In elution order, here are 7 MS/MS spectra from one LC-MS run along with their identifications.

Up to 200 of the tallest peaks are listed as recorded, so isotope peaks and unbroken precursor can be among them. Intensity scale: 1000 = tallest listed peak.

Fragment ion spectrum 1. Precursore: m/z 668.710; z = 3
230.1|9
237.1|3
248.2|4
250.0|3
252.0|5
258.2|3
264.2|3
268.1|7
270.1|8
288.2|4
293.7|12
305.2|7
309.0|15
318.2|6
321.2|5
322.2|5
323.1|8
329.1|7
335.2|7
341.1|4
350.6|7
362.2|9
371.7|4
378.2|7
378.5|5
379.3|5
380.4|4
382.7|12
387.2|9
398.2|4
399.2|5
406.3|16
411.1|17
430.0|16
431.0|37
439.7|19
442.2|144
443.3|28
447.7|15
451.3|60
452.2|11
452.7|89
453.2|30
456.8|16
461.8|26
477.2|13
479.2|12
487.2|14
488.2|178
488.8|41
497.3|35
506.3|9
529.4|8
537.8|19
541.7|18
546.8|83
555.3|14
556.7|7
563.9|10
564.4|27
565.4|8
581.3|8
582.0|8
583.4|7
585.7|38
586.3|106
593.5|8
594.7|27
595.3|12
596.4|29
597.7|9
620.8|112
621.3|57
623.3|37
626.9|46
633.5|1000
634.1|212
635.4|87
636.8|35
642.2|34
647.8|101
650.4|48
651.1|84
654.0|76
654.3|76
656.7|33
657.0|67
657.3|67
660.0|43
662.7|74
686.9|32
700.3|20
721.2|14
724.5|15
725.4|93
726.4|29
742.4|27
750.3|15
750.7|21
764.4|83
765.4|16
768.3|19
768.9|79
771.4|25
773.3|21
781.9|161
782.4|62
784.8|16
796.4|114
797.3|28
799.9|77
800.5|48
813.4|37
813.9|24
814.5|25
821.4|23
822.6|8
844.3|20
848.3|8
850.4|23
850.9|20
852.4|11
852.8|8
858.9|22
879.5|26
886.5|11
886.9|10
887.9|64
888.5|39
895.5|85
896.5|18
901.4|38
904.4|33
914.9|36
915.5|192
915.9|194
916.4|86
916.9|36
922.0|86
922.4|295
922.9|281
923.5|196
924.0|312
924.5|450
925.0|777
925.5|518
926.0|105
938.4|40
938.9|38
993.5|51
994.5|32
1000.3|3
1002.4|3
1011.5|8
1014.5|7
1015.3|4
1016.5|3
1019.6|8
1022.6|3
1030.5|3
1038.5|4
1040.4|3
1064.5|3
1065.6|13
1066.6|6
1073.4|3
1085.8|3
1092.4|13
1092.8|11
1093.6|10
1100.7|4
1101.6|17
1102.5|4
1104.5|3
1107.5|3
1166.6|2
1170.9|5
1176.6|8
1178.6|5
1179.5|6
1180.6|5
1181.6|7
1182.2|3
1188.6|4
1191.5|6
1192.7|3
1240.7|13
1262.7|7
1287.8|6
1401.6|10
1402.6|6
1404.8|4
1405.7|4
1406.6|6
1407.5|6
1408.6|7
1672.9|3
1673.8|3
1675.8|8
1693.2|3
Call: (tmtpro)-TGTAEGTAVVAGSRPGLR
Assignment confidence: 0.99
Bonds covered: 14 of 17
Protein match: Peptidase C39-like domain-containing protein (KY5_1182c, A0A291Q361)
Position in protein: 53-70
Organism: Streptomyces formicae
Ions assigned:
  922.4 b7
  915.9 b17++
  781.9 b14++
  442.2 y4
  796.4 y8-NH3
  620.8 y13++
  725.4 y7-NH3
  635.4 b4
  895.5 y9-NH3
  764.4 b5
  546.8 b9++
  799.9 y17++
  993.5 b8
  813.4 y8
  904.4 b7-H2O
  994.5 b8 iso1
  596.4 b10++
  726.4 y7-NH3 iso1
  443.3 y4 iso1
  797.3 y8-NH3 iso1
  564.4 b3
  742.4 y7
  771.4 y16++
  821.4 b6
  858.9 b16++
  896.5 y9-NH3 iso1
  765.4 b5 iso1
  565.4 b3 iso1
  822.6 b6 iso1

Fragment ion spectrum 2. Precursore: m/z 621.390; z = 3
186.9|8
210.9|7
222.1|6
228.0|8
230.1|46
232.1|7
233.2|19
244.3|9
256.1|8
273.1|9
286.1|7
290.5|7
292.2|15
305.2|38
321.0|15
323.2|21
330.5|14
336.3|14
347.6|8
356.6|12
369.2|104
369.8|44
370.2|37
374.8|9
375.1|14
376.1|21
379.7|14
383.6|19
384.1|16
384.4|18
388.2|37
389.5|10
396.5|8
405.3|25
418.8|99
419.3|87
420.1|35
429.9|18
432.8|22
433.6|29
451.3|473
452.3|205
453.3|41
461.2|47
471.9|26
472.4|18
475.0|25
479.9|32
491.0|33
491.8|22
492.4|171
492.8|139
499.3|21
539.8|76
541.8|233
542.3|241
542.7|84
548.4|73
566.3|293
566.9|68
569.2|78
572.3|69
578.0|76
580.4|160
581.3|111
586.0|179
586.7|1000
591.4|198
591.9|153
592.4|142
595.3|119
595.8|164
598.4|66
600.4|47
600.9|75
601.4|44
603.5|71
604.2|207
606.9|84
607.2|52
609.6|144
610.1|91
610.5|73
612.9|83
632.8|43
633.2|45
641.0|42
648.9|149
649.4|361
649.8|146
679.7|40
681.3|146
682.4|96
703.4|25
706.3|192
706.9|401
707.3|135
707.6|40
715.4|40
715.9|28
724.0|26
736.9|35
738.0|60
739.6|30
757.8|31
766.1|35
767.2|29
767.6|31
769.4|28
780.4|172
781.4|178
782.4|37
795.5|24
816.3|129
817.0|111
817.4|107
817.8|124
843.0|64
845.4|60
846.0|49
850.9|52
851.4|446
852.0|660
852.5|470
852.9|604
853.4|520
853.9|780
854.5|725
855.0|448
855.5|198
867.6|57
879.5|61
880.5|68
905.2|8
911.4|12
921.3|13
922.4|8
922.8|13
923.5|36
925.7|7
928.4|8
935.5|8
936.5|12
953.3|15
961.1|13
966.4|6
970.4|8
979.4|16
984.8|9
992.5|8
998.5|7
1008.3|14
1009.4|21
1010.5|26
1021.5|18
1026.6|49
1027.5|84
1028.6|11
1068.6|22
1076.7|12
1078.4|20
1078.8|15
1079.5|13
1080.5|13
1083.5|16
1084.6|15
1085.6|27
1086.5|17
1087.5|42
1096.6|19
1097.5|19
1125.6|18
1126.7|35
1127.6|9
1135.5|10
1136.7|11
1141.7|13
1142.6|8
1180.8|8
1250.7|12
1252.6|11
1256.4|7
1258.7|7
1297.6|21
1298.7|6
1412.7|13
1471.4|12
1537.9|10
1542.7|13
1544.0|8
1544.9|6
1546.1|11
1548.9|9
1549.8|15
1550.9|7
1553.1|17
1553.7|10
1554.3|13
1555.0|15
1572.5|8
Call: (tmtpro)-K(tmtpro)VFVVDDK(tmtpro)
Assignment confidence: 0.90
Bonds covered: 7 of 7
Ions assigned:
  451.3 y1
  706.9 b7++
  649.4 b6++
  566.3 y2
  542.3 b4++
  591.4 b5++
  780.4 y4
  492.4 b3++
  681.3 y3
  369.2 b1++
  418.8 b2++
  548.4 y2-H2O
  879.5 y5
  1026.6 y6

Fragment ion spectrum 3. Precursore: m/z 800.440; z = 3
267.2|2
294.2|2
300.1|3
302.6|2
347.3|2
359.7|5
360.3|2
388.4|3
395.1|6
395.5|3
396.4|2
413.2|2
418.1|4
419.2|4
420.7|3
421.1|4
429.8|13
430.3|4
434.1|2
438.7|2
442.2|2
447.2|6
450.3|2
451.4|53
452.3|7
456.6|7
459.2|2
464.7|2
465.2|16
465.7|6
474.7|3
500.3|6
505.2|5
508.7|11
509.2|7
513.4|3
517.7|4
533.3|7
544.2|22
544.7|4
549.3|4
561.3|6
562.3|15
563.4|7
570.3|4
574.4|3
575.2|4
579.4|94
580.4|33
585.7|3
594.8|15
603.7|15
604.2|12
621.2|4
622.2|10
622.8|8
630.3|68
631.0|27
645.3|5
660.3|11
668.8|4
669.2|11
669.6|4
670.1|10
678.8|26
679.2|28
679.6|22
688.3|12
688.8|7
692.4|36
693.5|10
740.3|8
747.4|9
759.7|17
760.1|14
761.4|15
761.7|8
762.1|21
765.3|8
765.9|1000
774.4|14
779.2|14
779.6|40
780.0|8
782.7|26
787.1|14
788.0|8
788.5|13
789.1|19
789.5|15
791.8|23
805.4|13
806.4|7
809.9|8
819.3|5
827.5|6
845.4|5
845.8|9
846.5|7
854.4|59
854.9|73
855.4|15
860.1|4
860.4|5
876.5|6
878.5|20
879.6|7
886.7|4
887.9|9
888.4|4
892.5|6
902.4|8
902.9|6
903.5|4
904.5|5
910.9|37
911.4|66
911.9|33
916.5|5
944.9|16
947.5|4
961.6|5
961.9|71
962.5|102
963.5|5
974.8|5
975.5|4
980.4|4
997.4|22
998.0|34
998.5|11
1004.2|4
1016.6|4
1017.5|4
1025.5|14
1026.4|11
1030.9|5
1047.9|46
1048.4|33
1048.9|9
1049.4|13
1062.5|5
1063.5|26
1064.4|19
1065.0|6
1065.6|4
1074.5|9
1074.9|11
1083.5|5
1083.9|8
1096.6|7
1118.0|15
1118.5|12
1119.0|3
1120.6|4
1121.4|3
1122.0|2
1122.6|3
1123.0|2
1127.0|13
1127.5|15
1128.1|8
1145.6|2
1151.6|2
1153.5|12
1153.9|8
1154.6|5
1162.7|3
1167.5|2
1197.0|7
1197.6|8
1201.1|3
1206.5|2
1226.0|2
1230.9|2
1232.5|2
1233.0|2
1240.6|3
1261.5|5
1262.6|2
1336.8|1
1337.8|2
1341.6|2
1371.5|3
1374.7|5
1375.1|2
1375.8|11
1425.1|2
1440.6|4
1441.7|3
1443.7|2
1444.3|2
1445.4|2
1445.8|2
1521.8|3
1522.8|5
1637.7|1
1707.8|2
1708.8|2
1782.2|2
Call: (tmtpro)-TGGADVSGNPTLFDAIQK(tmtpro)
Assignment confidence: 0.90
Bonds covered: 5 of 17
Protein match: Probable transcriptional regulatory protein KY5_1305c (KY5_1305c, A0A291Q478)
Position in protein: 38-55
Organism: Streptomyces formicae
Ions assigned:
  579.4 y2
  854.4 b15++
  451.4 y1
  910.9 b16++
  692.4 y3
  998.0 y17++
  580.4 y2 iso1
  678.8 b12-H2O++
  1063.5 b9
  1064.4 b9 iso1
  693.5 y3 iso1
  452.3 y1 iso1

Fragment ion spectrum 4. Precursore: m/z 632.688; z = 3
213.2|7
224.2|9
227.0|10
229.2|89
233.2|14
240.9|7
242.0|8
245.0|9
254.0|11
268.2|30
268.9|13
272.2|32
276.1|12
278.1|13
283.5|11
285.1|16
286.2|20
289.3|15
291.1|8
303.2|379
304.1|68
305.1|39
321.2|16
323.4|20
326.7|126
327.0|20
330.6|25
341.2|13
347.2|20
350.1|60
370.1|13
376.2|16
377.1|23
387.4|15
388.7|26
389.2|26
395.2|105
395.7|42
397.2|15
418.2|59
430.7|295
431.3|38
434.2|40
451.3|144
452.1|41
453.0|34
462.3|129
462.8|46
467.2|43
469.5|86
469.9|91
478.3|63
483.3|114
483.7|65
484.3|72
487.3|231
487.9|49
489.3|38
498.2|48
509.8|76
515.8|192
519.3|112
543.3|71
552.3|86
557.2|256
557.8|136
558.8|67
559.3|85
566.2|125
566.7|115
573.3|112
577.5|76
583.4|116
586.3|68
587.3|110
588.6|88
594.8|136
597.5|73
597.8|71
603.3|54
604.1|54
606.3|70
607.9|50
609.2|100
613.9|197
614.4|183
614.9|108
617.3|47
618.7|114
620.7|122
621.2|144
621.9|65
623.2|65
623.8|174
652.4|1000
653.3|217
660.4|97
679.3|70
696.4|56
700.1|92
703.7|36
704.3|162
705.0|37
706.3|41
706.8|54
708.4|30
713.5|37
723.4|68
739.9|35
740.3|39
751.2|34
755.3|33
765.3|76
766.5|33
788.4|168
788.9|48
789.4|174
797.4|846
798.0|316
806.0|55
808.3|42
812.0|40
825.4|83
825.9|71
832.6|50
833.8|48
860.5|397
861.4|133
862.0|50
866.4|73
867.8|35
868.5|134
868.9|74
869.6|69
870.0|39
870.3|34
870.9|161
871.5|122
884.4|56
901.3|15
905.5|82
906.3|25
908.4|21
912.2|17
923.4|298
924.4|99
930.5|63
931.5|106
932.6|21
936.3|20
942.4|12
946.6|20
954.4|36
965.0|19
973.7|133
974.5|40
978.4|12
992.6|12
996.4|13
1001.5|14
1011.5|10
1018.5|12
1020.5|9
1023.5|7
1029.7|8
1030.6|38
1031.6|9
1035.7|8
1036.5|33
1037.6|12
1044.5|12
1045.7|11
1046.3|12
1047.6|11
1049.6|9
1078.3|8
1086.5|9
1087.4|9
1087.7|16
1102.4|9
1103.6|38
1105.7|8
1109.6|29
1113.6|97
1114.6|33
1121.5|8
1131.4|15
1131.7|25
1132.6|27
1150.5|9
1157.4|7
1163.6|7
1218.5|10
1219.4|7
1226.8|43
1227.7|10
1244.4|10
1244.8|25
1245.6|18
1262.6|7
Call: (tmtpro)-ELLEALGTLPHDQR
Assignment confidence: 0.99
Bonds covered: 10 of 13
Protein match: RNA polymerase sigma-70 factor (KY5_4051, A0A291QBI9)
Position in protein: 130-143
Organism: Streptomyces formicae
Ions assigned:
  652.4 y5
  797.4 b12++
  860.5 b5
  303.2 y2
  923.4 y8
  653.3 y5 iso1
  613.9 b9-H2O++
  515.8 b7++
  789.4 b4
  973.7 b6
  462.3 y8++
  326.7 y5++
  566.2 b8++
  618.7 y11++
  519.3 y9++ or a2
  924.4 y8 iso1
  660.4 b3
  1113.6 b8-H2O
  905.5 y8-H2O
  765.3 y6
  866.4 y7
  418.2 y3
  434.2 b1
  974.5 b6 iso1
  1030.6 b7
  739.9 b11++
  1114.6 b8-H2O iso1
  766.5 y6 iso1
  1036.5 y9
  1244.8 b9
  906.3 y8-H2O iso1
  1131.7 b8
  286.2 y2-NH3
  1245.6 b9 iso1
  1037.6 y9 iso1
  1031.6 b7 iso1

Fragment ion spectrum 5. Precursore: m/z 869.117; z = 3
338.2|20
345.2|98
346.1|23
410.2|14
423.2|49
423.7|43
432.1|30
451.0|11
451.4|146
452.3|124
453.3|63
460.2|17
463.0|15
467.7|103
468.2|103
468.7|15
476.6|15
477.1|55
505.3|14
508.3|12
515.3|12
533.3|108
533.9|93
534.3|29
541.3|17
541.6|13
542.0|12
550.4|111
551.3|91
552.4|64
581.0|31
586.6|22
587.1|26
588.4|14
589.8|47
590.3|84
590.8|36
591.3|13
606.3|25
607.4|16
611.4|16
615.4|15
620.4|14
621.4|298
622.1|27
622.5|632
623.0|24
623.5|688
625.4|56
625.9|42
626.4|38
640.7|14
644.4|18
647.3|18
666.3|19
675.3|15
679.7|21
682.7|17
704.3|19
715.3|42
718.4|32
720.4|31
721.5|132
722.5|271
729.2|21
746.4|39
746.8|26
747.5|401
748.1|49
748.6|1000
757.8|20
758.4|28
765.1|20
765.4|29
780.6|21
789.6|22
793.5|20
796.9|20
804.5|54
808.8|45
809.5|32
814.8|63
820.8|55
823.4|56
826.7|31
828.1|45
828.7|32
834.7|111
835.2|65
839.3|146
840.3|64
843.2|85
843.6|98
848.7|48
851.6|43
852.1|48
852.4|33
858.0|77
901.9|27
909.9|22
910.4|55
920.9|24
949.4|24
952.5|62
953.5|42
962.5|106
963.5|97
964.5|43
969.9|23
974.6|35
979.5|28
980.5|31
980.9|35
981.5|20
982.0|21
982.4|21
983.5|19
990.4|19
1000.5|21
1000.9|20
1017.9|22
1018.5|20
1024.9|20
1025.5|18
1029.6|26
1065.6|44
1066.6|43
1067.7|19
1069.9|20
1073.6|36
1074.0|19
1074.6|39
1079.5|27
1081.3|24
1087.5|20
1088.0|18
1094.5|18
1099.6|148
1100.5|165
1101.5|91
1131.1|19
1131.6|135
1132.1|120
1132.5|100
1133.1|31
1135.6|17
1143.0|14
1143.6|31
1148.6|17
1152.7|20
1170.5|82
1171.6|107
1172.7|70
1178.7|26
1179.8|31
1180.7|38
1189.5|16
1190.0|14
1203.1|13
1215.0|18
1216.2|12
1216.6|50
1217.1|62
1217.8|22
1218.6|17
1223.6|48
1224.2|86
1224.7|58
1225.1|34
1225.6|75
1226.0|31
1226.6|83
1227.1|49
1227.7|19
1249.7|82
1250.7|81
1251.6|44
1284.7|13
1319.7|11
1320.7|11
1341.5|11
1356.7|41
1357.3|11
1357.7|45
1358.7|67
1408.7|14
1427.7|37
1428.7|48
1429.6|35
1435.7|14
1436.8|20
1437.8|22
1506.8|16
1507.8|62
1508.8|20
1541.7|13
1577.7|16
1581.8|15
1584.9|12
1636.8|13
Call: (tmtpro)-EATSSTALLAWAHSAC(cam)ALDGLR
Assignment confidence: 0.90
Bonds covered: 10 of 21
Protein match: Uncharacterized protein (KY5_1008, A0A291Q3F3)
Position in protein: 505-526
Organism: Streptomyces formicae
Ions assigned:
  1099.6 y10
  550.4 y10++
  533.3 b8++
  962.5 y9
  345.2 y3
  1249.7 b10
  1170.5 y11
  1250.7 b10 iso1
  952.5 b7
  804.5 y7
  1065.6 b8
  953.5 b7 iso1
  1356.7 y12
  1427.7 y13
  1178.7 b9
  606.3 b3

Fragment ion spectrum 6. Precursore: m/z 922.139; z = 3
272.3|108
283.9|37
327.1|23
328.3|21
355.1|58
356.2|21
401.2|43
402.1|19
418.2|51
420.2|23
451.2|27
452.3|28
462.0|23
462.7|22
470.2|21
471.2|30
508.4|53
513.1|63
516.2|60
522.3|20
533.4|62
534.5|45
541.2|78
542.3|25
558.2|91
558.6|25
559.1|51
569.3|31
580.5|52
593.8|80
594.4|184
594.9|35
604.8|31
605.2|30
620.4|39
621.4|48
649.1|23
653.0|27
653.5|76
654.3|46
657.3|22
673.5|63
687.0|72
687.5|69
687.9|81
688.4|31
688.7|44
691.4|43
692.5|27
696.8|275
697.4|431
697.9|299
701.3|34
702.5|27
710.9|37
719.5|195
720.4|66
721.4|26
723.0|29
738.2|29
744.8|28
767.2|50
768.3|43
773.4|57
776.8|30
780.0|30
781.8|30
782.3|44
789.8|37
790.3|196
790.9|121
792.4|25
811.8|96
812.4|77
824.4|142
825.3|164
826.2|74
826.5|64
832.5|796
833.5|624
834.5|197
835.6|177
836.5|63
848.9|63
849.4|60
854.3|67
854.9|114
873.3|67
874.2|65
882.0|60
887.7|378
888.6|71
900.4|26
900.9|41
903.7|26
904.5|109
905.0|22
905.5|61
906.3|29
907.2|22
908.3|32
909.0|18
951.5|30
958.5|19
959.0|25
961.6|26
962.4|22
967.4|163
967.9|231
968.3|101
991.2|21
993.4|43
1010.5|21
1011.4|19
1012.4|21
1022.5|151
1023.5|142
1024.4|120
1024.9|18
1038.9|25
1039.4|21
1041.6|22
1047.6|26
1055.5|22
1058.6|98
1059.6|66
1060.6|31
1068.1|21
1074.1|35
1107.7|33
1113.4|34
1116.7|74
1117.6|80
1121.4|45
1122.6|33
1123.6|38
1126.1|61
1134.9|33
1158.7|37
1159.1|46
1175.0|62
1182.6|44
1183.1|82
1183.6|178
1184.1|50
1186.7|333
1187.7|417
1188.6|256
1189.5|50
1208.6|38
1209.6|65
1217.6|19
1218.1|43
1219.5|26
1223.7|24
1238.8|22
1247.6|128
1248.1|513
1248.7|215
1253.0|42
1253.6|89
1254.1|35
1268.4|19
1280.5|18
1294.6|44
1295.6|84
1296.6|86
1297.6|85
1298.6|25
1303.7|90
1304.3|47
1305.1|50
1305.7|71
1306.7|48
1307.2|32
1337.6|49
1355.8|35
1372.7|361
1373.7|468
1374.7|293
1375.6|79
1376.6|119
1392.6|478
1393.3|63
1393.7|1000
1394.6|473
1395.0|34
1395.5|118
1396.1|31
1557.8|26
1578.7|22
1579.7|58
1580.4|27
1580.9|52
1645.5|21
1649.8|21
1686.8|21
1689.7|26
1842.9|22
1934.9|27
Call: (tmtpro)-IDSVLPEGAWPSWVVGNHDEPR
Assignment confidence: 0.99
Bonds covered: 15 of 21
Protein match: Alpha-glucosidase/glycosyl hydrolase (KY5_0699, A0A291Q2K4)
Position in protein: 320-341
Organism: Streptomyces formicae
Ions assigned:
  832.5 b5
  1392.6 y12
  1372.7 b10
  1186.7 b9
  696.8 y12++
  790.3 y13++
  719.5 b4
  825.3 y14++
  967.4 y17++
  1022.5 y9
  824.4 y7
  1247.6 b20++
  272.3 y2
  1058.6 b7
  1295.6 y11 or b21++
  1183.1 b19++
  687.9 y12-H2O++
  1059.6 b7 iso1
  720.4 b4 iso1
  533.4 b2
  516.2 y4
  418.2 b1
  401.2 y3
  620.4 b3
  1208.6 y10
  1578.7 y13
  1649.8 y14

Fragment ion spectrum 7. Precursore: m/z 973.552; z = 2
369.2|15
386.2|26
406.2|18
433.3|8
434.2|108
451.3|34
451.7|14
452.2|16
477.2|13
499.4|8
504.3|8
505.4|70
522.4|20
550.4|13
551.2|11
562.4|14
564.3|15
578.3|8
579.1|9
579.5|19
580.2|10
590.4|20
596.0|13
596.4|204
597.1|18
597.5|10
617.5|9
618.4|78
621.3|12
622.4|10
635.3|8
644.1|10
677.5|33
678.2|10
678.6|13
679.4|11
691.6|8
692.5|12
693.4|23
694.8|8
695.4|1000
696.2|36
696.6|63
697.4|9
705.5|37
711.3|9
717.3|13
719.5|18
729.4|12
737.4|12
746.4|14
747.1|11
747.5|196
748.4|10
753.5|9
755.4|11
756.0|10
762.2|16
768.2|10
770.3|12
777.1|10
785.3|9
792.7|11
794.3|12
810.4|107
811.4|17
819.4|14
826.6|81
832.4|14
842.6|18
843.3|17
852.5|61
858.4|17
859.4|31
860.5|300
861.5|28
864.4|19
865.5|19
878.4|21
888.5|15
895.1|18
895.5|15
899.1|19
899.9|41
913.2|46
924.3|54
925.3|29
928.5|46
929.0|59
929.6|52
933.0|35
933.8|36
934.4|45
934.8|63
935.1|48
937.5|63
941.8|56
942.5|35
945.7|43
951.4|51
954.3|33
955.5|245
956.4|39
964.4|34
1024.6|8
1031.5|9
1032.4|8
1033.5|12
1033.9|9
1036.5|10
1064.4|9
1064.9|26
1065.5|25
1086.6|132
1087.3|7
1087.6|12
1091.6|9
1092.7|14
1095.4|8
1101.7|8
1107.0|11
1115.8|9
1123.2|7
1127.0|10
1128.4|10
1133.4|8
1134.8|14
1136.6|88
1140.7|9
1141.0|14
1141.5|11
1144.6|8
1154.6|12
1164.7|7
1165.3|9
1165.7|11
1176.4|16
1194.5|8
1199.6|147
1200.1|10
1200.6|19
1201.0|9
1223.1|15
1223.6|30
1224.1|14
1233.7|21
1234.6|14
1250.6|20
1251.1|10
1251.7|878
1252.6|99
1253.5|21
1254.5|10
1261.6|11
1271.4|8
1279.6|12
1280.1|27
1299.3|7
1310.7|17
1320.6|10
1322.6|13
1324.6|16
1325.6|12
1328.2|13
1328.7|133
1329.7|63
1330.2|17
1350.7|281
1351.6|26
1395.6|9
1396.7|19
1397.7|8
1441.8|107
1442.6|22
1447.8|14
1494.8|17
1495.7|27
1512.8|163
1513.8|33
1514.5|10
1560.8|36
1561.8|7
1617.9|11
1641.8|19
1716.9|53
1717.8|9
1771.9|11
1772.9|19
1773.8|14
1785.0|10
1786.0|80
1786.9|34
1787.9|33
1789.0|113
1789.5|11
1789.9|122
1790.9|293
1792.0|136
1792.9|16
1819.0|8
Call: (tmtpro)-EALELLYDVPLGPGR
Assignment confidence: 0.99
Bonds covered: 9 of 14
Protein match: 4-alpha-glucanotransferase (KY5_2788c, A0A291Q8G0)
Position in protein: 275-289
Organism: Streptomyces formicae
Ions assigned:
  695.4 y7
  1251.7 b8
  860.5 b5
  1350.7 b9
  955.5 b6-H2O or y9-H2O
  596.4 y6
  747.5 b4
  1512.8 y14
  1199.6 y11
  1328.7 y12
  1086.6 y10
  434.2 b1
  810.4 y8
  1441.8 y13
  1252.6 b8 iso1
  1136.6 b7
  618.4 b3
  505.4 b2
  1329.7 y12 iso1
  945.7 a6
  1560.8 b11
  1513.8 y14 iso1
  677.5 y7-H2O
  861.5 b5 iso1
  1351.6 b9 iso1
  386.2 y4
  1442.6 y13 iso1
  1233.7 b8-H2O
  590.4 a3
  811.4 y8 iso1
  1234.6 b8-H2O iso1
  748.4 b4 iso1
  1561.8 b11 iso1

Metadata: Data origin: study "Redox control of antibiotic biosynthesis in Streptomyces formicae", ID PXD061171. Origin (species): Streptomyces formicae. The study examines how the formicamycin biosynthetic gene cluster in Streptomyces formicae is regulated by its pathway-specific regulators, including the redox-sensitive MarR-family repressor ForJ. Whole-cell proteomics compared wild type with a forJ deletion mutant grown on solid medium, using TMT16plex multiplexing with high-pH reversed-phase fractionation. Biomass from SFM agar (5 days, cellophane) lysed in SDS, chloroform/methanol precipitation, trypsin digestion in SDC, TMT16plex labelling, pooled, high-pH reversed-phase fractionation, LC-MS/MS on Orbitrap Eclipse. Digestion protease: trypsin. For these measurements the instrument was Orbitrap Eclipse and fragmentation was done by CID. Fragment tolerance: 0.5 m/z.